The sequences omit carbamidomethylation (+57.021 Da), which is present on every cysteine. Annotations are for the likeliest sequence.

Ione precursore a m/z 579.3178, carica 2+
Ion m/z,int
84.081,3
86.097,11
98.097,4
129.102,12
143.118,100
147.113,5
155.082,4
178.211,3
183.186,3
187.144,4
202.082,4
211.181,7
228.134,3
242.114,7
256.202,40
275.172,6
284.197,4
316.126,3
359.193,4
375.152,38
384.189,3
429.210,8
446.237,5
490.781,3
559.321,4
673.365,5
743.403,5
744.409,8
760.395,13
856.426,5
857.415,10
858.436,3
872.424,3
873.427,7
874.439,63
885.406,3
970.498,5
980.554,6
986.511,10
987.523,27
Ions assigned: nothing assigned
Potential peptides: unknown

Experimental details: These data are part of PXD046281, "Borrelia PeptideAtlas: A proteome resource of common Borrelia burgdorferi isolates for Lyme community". The sample was taken from Borreliella burgdorferi.